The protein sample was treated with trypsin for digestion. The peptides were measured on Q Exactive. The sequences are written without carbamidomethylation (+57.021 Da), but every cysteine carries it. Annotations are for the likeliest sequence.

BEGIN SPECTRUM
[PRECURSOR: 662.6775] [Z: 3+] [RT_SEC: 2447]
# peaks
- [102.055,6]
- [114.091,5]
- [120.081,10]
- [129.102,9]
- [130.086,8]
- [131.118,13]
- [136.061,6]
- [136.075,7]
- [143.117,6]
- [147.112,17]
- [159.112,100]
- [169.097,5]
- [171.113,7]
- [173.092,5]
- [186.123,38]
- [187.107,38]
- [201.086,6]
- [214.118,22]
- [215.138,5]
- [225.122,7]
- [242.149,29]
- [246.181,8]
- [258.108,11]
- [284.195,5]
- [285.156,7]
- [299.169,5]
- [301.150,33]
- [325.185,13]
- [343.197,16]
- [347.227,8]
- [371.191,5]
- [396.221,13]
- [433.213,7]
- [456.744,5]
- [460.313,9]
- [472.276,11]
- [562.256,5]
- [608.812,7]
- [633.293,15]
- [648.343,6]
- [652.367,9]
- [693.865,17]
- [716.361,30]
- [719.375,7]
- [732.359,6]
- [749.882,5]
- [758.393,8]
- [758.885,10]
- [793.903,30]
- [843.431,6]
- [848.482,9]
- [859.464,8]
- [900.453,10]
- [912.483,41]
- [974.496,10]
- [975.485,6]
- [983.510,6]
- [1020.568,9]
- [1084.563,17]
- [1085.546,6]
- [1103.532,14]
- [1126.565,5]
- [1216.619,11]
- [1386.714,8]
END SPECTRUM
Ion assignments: 102.055 -> imm. E, 120.081 -> imm. F, 129.102 -> y1-H2O+, 130.086 -> y1-NH3+, 143.117 -> int(VA-CO), 147.112 -> y1+, 159.112 -> a2+, 169.097 -> b2-H2O+, 171.113 -> int(VA), 173.092 -> int(AE-CO), 186.123 -> int(VN-CO), 187.107 -> b2+, 201.086 -> int(AE), 214.118 -> int(VN), 215.138 -> int(IT), 246.181 -> y2+, 258.108 -> int(AEG), 284.195 -> int(GLI), 285.156 -> int(NVA), 301.150 -> b3+, 347.227 -> y3+, 371.191 -> int(AEGL), 460.313 -> y4+, 608.812 -> y10++, 693.865 -> y12++, 758.393 -> y13++, 793.903 -> y14++, 843.431 -> y15++, 859.464 -> y7+, 900.453 -> y16++, 974.496 -> y8+, 1103.532 -> y9+, 1216.619 -> y10+, 1386.714 -> y12+
Peptide candidates:
1) SVNVAEGLIEDHFDITVK, probability 99%
Chemical formula: C88H140N22O30 | Calculated mass: 1985.0106 Da | Precursor mass error: +0.1 ppm | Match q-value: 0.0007 | Measured neutral mass: 1985.011 Da | Residues the ladder does not order: S1-V2, G7-L8, H12-D14
Another precursor seems to contribute: LQTAPVPM(+15.99)PDLK [z=2] - 242.149 -> b2+, 343.197 -> b3+, 472.276 -> y4+, 716.361 -> y6+, 912.483 -> y8+, 1084.563 -> y10+